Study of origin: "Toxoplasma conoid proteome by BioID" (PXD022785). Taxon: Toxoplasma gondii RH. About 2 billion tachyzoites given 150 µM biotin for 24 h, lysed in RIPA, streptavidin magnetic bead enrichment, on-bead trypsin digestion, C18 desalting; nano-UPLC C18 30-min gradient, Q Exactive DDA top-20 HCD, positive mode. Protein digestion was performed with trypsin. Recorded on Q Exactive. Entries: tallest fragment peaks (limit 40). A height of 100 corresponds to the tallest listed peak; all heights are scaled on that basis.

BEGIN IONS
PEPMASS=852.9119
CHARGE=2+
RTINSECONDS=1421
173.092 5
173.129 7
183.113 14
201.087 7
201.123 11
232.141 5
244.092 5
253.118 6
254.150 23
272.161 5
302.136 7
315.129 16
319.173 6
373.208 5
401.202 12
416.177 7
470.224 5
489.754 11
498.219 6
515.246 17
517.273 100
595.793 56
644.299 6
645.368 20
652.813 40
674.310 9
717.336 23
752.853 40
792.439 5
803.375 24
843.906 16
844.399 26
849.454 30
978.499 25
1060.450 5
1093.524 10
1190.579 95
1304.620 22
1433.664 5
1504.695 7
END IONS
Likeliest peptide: VTAENPDEGFKPTSGR (prob. 99%)
Molecular formula: C72H113N21O27; Error: -1.3 ppm; Matched intensity: 99%; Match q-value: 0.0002; Precursor neutral mass: 1703.809 Da; Order not fixed by the main ion series: P12-T13, G15-R16
Annotation:
- 232.141: y2
- 319.173: y3
- 517.273: y5
- 645.368: y6
- 792.439: y7
- 849.454: y8
- 978.499: y9
- 489.754: y9(2+)
- 1093.524: y10
- 1190.579: y11
- 595.793: y11(2+)
- 1304.620: y12
- 652.813: y12(2+)
- 1433.664: y13
- 717.336: y13(2+)
- 1504.695: y14
- 752.853: y14(2+)
- 803.375: y15(2+)
- 201.123: b2
- 272.161: b3
- 401.202: b4
- 515.246: b5
- 1060.450: b10
- 644.299: y12-17(2+)
- 183.113: b2-18
- 254.150: b3-18
- 498.219: b5-17
- 173.129: a2
- 373.208: a4
- 843.906: parent-18(2+)
- 844.399: parent-17(2+)
- 173.092: internal TA
- 201.087: internal AE
- 244.092: internal EN
- 302.136: internal TAE
- 315.129: internal AEN
- 416.177: internal TAEN
- 674.310: internal PDEGFK